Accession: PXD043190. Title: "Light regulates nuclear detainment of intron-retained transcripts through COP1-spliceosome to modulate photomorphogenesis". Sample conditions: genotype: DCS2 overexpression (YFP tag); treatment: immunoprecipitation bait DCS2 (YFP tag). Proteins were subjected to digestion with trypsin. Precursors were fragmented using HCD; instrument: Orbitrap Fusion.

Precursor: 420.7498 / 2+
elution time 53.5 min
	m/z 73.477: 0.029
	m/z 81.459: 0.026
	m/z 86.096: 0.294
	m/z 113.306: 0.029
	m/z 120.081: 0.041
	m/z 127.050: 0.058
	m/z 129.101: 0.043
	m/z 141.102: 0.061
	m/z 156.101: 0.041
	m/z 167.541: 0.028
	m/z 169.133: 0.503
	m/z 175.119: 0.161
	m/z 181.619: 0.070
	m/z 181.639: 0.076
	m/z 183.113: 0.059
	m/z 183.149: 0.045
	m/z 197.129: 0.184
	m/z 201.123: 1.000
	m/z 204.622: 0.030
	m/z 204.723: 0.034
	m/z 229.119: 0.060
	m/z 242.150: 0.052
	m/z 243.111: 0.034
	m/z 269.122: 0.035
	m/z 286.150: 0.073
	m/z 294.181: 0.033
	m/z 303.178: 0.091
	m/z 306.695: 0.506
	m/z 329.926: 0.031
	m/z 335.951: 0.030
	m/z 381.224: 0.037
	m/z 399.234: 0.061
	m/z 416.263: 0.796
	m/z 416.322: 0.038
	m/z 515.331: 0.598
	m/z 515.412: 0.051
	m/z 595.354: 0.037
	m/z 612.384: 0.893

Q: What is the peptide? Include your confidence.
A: DLPVLQR
P(correct): 0.98

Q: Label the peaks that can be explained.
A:
| m/z | ion |
|---|---|
| 175.119 | y1 |
| 303.178 | y2 |
| 416.263 | y3 |
| 515.331 | y4 |
| 612.384 | y5 |
| 306.695 | y5^2 |
| 229.119 | b2 |
| 286.150 | y2-NH3 |
| 399.234 | y3-NH3 |
| 595.354 | y5-NH3 |
| 201.123 | a2 |
| 169.133 | internal PV-CO |
| 197.129 | internal PV |
| 242.150 | internal LQ |
| 86.096 | immonium L/I |

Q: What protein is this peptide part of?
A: Delta-1-pyrroline-5-carboxylate synthase B (P5CSB, P54888), residues 712 to 718 (other genes whose proteins hold it: 2).

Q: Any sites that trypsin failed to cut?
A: No missed cleavages.